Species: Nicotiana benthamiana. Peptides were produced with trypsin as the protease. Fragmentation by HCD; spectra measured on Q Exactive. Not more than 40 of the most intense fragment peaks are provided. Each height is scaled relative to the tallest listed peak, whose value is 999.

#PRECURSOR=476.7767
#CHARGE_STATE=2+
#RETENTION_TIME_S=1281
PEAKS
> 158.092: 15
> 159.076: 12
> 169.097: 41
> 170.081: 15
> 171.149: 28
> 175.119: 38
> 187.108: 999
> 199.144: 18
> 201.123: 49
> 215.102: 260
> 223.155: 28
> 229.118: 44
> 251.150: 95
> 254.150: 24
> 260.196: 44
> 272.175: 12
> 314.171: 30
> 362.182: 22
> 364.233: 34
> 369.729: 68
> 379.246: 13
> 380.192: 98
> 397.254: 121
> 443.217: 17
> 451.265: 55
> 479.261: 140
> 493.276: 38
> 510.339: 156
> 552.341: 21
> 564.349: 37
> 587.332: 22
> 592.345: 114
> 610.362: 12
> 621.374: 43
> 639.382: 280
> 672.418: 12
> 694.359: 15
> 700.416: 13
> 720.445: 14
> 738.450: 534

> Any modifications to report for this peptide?
No, there is none to report.

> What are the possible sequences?
DVVELHLK (firm, 99%)

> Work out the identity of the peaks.
171.149 -> int(VV-CO) | 187.108 -> a2+ | 199.144 -> int(VV) | 201.123 -> int(VE-CO) | 215.102 -> b2+ | 223.155 -> int(LH-CO) | 229.118 -> int(VE) | 251.150 -> int(LH) | 260.196 -> y2+ | 314.171 -> b3+ | 362.182 -> int(ELH-H2O) | 364.233 -> int(LHL) | 369.729 -> y6++ | 379.246 -> y3-H2O+ | 380.192 -> int(ELH) | 397.254 -> y3+ | 443.217 -> b4+ | 479.261 -> int(VELH) | 493.276 -> int(ELHL) | 510.339 -> y4+ | 621.374 -> y5-H2O+ | 639.382 -> y5+ | 720.445 -> y6-H2O+ | 738.450 -> y6+

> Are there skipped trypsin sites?
None present.

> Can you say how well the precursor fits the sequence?
Since the calculated m/z is 476.7767, the error works out to -0.1 ppm.